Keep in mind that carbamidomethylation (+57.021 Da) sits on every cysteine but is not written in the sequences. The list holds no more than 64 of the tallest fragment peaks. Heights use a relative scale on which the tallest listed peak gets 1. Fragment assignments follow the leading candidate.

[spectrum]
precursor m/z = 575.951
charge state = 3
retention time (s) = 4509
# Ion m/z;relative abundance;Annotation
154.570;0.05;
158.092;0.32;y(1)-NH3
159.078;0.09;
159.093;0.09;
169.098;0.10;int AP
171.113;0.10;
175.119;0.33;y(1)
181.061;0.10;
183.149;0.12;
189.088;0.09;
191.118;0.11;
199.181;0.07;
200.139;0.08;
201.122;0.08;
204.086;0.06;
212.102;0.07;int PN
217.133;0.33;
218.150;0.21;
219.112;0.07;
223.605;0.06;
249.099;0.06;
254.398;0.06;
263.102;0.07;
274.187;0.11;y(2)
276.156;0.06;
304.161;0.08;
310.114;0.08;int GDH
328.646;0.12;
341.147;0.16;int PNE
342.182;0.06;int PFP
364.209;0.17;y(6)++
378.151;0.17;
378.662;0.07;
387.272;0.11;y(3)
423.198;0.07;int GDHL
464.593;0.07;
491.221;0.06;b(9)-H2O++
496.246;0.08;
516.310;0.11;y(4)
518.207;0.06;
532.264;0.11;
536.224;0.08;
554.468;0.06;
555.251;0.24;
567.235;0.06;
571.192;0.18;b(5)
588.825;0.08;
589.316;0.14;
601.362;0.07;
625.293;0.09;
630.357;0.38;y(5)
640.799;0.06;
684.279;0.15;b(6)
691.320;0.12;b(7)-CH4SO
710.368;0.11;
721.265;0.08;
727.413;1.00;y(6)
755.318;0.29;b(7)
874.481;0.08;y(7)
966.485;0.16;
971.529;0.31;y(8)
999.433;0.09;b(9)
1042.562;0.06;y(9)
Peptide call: NM[Oxidation]GDHLAPFPNEIVR (99%)
Modifications: oxidation on M2; Matched intensity: 53%; Backbone bonds with an ion: 10 of 14; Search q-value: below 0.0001; Order not fixed by the main ion series: N1-H5

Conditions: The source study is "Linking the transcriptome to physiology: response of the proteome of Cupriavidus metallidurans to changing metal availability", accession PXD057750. Source species: Cupriavidus metallidurans CH34. Sample details: medium: Tris-buffered mineral salt medium with sodium gluconate. For digestion, trypsin was used. Recorded with HCD fragmentation (instrument: Orbitrap Exploris 480).